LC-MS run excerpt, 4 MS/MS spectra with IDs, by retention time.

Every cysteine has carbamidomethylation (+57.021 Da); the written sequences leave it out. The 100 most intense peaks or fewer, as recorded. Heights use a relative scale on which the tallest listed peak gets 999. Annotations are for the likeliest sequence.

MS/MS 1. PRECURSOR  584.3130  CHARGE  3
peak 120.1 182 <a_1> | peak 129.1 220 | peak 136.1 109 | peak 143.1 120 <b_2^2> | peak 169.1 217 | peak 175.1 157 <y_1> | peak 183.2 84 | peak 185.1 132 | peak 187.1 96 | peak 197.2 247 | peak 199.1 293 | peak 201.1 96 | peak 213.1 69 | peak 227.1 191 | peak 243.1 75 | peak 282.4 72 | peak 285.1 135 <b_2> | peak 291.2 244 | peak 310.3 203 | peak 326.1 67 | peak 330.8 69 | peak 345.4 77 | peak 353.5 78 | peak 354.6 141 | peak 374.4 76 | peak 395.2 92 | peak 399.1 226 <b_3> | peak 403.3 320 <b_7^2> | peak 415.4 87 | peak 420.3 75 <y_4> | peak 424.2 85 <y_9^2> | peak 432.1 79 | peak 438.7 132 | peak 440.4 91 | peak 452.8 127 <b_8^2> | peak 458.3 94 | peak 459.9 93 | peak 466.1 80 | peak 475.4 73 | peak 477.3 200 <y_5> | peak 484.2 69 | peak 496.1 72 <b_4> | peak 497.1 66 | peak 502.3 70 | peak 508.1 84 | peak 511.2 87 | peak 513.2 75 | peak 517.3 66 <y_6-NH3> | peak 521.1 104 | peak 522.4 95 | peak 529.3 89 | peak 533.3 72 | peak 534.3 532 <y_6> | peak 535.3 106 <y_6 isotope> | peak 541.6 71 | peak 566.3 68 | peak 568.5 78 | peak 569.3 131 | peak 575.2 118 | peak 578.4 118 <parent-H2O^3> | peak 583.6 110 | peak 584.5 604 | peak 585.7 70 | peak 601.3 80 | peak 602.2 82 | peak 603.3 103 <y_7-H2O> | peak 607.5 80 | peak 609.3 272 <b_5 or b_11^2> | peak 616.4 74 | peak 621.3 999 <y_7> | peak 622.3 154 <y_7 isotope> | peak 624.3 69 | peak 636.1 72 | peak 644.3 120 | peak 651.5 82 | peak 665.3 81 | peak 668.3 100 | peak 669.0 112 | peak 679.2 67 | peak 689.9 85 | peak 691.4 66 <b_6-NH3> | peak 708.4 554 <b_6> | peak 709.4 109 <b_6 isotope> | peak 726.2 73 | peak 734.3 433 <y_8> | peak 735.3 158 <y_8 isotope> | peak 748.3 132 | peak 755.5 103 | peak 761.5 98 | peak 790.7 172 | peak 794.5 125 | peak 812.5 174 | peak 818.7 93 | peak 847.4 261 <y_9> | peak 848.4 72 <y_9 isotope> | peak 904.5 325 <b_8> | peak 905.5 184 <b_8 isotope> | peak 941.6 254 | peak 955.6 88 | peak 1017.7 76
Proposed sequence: M(ox)HNPIVPVILSGGSGTR
Certainty: 99%

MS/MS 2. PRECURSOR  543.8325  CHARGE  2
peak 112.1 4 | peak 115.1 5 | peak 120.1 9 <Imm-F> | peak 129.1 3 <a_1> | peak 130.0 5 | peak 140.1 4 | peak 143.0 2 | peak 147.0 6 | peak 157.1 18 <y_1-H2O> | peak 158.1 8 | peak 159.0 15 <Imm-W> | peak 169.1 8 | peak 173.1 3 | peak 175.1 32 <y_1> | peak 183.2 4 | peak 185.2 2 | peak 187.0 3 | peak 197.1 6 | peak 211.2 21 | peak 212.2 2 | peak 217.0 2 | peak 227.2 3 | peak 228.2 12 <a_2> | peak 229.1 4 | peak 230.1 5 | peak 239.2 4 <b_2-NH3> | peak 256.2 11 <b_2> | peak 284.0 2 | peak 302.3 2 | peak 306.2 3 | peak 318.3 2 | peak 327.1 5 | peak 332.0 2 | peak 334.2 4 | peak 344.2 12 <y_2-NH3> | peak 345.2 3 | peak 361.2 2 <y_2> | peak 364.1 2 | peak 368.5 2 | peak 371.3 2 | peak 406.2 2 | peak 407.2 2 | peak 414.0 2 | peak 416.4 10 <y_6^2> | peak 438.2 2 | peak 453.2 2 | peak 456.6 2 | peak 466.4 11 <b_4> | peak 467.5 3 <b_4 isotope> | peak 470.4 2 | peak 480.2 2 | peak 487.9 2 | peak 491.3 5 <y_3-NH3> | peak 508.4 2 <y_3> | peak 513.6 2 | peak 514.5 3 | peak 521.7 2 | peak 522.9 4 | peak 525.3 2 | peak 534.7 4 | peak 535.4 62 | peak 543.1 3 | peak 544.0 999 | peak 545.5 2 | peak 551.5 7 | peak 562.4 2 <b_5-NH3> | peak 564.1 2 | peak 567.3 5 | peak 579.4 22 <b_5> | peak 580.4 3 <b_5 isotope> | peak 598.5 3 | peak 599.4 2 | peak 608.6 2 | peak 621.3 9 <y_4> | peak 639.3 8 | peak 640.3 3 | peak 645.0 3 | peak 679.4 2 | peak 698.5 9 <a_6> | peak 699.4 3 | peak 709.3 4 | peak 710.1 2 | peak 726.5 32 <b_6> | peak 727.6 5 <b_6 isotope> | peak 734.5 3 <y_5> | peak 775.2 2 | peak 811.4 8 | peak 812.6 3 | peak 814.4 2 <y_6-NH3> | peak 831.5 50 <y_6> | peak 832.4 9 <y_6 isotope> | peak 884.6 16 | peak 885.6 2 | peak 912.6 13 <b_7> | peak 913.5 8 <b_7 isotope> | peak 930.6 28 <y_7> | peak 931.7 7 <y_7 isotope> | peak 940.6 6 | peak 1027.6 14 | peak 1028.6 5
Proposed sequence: RVPILFWR
Certainty: 99%

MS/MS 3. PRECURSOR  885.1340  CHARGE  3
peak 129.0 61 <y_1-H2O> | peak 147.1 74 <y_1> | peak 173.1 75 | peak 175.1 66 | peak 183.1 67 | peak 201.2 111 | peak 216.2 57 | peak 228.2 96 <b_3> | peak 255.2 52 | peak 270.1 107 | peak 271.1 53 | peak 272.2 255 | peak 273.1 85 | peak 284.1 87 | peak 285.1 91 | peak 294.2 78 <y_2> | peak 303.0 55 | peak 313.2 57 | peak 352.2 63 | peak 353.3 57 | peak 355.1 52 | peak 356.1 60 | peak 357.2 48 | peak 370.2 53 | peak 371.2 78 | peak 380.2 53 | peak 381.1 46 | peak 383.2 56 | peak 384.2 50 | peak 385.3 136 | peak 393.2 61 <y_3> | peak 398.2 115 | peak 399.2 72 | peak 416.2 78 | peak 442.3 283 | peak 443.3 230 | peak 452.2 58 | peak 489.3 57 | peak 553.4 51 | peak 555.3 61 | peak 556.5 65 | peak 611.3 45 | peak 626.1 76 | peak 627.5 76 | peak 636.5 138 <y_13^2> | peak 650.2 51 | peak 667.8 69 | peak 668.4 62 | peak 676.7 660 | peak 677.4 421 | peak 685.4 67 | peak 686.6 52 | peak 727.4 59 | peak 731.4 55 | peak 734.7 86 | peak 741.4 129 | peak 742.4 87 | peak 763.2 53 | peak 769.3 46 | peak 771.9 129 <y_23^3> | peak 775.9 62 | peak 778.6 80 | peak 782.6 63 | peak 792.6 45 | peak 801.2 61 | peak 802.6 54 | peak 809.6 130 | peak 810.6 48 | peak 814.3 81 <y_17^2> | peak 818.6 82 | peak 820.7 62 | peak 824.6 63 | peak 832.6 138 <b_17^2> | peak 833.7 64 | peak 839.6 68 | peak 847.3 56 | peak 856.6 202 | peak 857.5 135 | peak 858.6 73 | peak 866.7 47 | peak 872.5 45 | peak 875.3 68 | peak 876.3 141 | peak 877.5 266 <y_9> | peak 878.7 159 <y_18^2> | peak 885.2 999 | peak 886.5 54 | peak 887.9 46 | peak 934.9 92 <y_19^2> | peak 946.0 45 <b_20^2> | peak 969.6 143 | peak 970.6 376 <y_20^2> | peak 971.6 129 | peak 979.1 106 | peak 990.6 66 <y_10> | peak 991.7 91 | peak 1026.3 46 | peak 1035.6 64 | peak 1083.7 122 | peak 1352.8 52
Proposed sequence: GGLIDEEALKAGLDSGHIGGAALDVFK
Certainty: 99%

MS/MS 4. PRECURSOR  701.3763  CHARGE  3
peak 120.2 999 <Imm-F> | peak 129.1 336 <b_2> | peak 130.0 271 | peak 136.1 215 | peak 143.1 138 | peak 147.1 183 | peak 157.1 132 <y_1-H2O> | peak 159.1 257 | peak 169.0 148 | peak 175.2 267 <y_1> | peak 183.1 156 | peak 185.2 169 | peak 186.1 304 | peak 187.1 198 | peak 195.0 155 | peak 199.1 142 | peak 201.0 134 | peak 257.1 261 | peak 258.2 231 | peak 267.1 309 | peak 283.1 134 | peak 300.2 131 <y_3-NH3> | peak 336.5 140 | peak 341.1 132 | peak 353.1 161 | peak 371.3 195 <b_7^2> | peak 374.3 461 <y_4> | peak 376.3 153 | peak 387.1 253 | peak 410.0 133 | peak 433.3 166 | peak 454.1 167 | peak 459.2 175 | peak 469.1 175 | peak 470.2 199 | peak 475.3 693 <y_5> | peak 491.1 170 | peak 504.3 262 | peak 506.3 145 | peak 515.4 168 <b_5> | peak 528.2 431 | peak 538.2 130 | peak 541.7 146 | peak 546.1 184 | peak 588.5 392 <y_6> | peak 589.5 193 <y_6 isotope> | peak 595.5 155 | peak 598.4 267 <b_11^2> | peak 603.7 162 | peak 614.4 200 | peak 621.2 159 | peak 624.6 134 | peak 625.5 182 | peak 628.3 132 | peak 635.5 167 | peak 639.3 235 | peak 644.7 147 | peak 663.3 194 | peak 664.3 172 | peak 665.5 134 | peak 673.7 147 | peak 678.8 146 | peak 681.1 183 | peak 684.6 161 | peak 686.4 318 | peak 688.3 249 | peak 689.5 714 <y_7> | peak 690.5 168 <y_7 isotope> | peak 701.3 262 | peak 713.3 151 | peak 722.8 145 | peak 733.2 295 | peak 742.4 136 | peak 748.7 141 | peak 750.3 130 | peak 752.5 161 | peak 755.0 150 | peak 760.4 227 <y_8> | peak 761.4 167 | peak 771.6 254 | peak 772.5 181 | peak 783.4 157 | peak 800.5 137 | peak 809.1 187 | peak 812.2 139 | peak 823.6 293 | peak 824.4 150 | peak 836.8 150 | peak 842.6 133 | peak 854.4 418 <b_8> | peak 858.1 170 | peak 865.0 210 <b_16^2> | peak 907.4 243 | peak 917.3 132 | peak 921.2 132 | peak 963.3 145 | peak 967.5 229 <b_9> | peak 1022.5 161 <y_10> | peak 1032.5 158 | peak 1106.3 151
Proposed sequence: AGEEKPELILDFATLTGAAR
Certainty: 99%

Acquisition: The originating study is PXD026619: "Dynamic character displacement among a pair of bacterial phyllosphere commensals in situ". Species listed for the study: Rhizobium sp. Leaf68 and Sphingomonas sp. Leaf257. The digesting enzyme was trypsin. Mass spectrometer Orbitrap Fusion, fragmentation HCD. Fragments were measured at unit resolution, so match them within 0.5 m/z.